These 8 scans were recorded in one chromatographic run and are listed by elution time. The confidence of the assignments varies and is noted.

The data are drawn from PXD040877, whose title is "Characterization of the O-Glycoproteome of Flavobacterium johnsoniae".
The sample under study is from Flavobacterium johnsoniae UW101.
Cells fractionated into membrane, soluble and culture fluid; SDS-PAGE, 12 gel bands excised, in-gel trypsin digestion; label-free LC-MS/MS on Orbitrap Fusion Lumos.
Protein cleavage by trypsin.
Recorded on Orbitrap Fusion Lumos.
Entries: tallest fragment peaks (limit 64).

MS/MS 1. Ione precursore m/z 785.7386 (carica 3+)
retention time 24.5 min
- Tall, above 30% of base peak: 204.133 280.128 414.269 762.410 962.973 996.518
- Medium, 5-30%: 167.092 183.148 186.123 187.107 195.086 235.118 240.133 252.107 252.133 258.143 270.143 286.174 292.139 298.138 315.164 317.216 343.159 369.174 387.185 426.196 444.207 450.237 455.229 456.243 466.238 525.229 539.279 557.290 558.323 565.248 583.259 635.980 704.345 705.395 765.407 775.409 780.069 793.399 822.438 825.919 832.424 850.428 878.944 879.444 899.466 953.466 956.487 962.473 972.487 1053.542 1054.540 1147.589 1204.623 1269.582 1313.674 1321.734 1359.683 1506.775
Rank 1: EK(cam)ELVGHGTLTHPHGFGSPIGK
Probability correct: 50%
Also possible: EKE(cam)LVGHGTLTHPHGFGSPIGK, probability 10%
Fragment matches under the best match:
y2: 204.133
y8: 762.410
y10: 996.518
y4: 414.269
b18-NH3++: 962.973
b7: 850.428
b3: 444.207
b18-H2O++: 962.473
y2-H2O: 186.123
int. HP: 235.118
int. GH: 195.086
b3-H2O: 426.196
y9: 899.466
b12: 1359.683
b11-H2O: 1204.623
int. GHG: 252.107
b4: 557.290
int. GH-CO: 167.092
b4-H2O++: 270.143
int. PHGFGS: 583.259
b7-H2O: 832.424
b4-H2O: 539.279
b2: 315.164
b2-NH3: 298.138
int. PHG: 292.139
y9++: 450.237
y3: 317.216
y6: 558.323
p-NH3+++: 780.069
a7: 822.438
b15++: 825.919
y2-NH3: 187.107
y7: 705.395

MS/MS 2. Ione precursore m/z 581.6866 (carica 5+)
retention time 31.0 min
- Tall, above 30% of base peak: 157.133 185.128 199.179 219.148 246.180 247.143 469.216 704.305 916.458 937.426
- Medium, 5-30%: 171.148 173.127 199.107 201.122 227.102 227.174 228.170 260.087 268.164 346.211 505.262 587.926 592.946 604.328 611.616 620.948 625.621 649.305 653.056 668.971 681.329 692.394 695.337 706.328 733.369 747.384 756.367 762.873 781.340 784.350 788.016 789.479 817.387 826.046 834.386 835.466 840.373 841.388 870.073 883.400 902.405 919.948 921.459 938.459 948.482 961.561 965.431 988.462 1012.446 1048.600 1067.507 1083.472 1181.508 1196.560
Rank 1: ALLSSSHHYAEIAHFADHGIE(me)VSGDVK
Probability correct: 35%
Fragment matches:
a2: 157.133
y2: 246.180
b2: 185.128
y7: 747.384
y5: 505.262
y6: 604.328
y2-H2O: 228.170
int. SGD: 260.087
b11: 1196.560
y14++: 762.873

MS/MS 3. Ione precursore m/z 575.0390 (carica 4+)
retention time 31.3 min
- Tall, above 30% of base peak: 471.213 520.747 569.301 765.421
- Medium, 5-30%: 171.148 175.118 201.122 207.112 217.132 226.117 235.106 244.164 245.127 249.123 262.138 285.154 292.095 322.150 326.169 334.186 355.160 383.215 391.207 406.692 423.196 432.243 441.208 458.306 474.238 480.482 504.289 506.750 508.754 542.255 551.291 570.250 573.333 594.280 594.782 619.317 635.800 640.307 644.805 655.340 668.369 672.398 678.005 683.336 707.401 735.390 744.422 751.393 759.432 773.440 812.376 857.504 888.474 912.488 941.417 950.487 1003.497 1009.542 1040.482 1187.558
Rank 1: AAH(ox)HHIEEVFTPFPVHGLDK
Probability correct: 25%
Also possible: AAHH(ox)HIEEVFTPFPVHGLDK, probability 25%; AAHHH(ox)IEEVFTPFPVHGLDK, probability 25%
Fragment matches under the best match:
y7: 765.421
b8++: 471.213
y5: 569.301
b9++: 520.747
b11-H2O++: 635.800
int. PF-CO: 217.132
y9: 1009.542
b8: 941.417
b9: 1040.482
int. HGLD: 423.196
y4: 432.243
y7++: 383.215
b5: 570.250
int. PVHGLD: 619.317
b11++: 644.805
b10++ isotope: 594.782
b7: 812.376
y6: 668.369
int. PF: 245.127
y8: 912.488
y5-H2O: 551.291
b10++: 594.280
b7++: 406.692
y5++: 285.154
int. PVH: 334.186
int. FT: 249.123
int. PVHG: 391.207
a6: 655.340
y2: 262.138
a5: 542.255
int. PVHGL: 504.289
b6: 683.336
b10: 1187.558

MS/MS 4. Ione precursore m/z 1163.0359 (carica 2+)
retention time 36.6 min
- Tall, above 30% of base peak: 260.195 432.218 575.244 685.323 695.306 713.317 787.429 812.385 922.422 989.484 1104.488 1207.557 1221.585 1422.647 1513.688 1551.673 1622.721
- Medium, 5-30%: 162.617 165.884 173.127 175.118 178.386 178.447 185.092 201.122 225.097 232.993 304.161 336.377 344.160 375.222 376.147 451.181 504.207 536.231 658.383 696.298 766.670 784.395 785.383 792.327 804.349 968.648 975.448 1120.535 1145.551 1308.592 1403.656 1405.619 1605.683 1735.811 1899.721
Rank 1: SLSNSSHVYEWITW(diox)NNDLK
Probability correct: 40%
Fragment matches:
b8: 812.385
b10: 1104.488
b7: 713.317
a7: 685.323
y11: 1513.688
b7-H2O: 695.306
y9: 1221.585
y7: 922.422
y2: 260.195
a2: 173.127
b9: 975.448
b12: 1403.656
a8: 784.395
b2: 201.122
y3: 375.222
b7-NH3: 696.298
y6-NH3: 804.349
int. SNSS: 376.147

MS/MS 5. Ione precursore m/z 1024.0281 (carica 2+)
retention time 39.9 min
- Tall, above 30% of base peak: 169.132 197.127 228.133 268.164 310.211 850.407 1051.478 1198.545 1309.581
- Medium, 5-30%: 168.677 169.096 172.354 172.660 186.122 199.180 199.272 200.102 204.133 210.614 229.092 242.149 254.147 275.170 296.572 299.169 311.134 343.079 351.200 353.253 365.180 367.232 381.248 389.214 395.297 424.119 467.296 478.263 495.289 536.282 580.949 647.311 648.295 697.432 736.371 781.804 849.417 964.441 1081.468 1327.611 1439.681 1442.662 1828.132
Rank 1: LNAPVIIQFSN(deam)GGAQFNAGK
Probability correct: 95%
Mods: deamidation on N11; Precursor mass error: -5.8 ppm; Organism: Flavobacterium johnsoniae
Fragment matches:
int. PVI: 310.211
b2: 228.133
y11: 1051.478
int. APV: 268.164
y12: 1198.545
y13-NH3: 1309.581
y3: 275.170
int. APVI: 381.248
b3: 299.169
y14: 1439.681
b5-NH3: 478.263
y10: 964.441
b5: 495.289
y2: 204.133
y9: 849.417
y6-NH3: 647.311
y5: 536.282
y2-H2O: 186.122
a5: 467.296
y4: 389.214

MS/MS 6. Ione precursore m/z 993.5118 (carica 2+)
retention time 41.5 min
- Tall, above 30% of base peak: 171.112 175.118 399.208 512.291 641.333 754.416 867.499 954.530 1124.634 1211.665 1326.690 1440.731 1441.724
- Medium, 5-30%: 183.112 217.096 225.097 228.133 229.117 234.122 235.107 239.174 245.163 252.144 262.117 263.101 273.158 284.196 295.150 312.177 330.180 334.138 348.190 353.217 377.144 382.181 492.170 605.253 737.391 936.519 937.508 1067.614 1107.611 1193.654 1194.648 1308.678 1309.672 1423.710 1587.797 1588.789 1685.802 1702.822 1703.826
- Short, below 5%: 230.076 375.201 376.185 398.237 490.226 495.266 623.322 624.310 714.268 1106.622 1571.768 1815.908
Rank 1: AVLNFN(deam)DSGLSILEISHR
Probability correct: 90%
Mods: deamidation on N6; Precursor mass error: -6.4 ppm; Organism: Flavobacterium johnsoniae
Fragment matches:
y8: 954.530
y11: 1211.665
y6: 754.416
y10: 1124.634
y13: 1441.724
y4: 512.291
y3: 399.208
y12: 1326.690
b2: 171.112
y5: 641.333
y1: 175.118
y7: 867.499
y9: 1067.614
y14: 1588.789
y15 isotope: 1703.826
int. LN: 228.133
y15: 1702.822
int. FN(deam)-CO: 235.107
y2: 312.177
int. NFN(deam): 377.144
b3: 284.196
y13-H2O: 1423.710
y3-NH3: 382.181
int. NF: 262.117
y15-NH3: 1685.802
y12-NH3: 1309.672
int. NFN(deam)D: 492.170
y11-NH3: 1194.648
int. NF-CO: 234.122
int. FN(deam): 263.101
y11-H2O: 1193.654
int. SH: 225.097
y8-NH3: 937.508
y2-NH3: 295.150
y8-H2O: 936.519
y12-H2O: 1308.678
y10-NH3: 1107.611
y6-NH3: 737.391
b4: 398.237
y4-NH3: 495.266
y16: 1815.908
y5-H2O: 623.322
int. LNFN(deam): 490.226
y5-NH3: 624.310
y10-H2O: 1106.622
int. LNF: 375.201
y14-NH3: 1571.768

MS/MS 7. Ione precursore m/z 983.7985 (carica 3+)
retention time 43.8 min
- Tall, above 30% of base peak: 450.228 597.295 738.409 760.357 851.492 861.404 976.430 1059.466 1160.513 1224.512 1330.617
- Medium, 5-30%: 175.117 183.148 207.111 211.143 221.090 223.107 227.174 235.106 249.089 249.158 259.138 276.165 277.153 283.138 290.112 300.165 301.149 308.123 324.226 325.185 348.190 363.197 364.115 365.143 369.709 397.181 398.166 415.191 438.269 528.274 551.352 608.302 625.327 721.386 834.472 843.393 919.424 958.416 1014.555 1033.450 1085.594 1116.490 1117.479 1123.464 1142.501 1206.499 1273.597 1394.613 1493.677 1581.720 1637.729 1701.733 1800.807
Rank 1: N(deam)GKNPLLLYAYGSYGITM(ox)DTYFSSTR
Probability correct: 55%
Also possible: NGKN(deam)PLLLYAYGSYGITM(ox)DTYFSSTR, probability 40%
Organism: Flavobacterium johnsoniae
Fragment matches under the best match:
y10-CH4SO: 1160.513
y7: 861.404
y8: 976.430
y12-CH4SO: 1330.617
b8: 851.492
y9-CH4SO: 1059.466
y6: 760.357
y10: 1224.512
b7: 738.409
y4: 450.228
y5: 597.295
b4: 415.191
y9: 1123.464
y12: 1394.613
y15-CH4SO: 1637.729
y13-CH4SO: 1493.677
y3: 363.197
int. PLL: 324.226
y11-CH4SO: 1273.597
b6: 625.327
y1: 175.117
int. YGS-H2O: 290.112
int. PL: 211.143
int. NPL: 325.185
b10: 1085.594
int. YA: 235.106
b9: 1014.555
int. YA-CO: 207.111
int. NPLL: 438.269
int. YGS: 308.123
b7-NH3: 721.386
int. LY: 277.153
int. LY-CO: 249.158
b4-NH3: 398.166
b3-H2O: 283.138
int. PL-CO: 183.148
int. TM(ox)D: 364.115
int. YG: 221.090
int. LL: 227.174
y2: 276.165
int. GSYG: 365.143
int. GKN: 300.165
y15: 1701.733
b6-NH3: 608.302
int. TM(ox): 249.089
int. LYA: 348.190
b8-NH3: 834.472
b3: 301.149
y7-H2O: 843.393
b4-H2O: 397.181
b7++: 369.709
y8-H2O: 958.416
y10-H2O: 1206.499
y2-NH3: 259.138

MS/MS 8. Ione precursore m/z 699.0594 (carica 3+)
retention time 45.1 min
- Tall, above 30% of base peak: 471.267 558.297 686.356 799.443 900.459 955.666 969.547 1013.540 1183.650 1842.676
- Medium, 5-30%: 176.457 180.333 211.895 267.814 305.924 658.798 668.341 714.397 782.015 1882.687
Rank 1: SKEE(me)LIGEIIGLLQSPAQR
Probability correct: 45%
Also possible: SKE(me)ELIGEIIGLLQSPAQR, probability 45%
Organism: Flavobacterium johnsoniae
Fragment matches under the best match:
y6: 686.356
y5: 558.297
y9: 969.547
b11: 1183.650
y4: 471.267
y7: 799.443
b8: 900.459
b9: 1013.540
b6: 714.397
y6-H2O: 668.341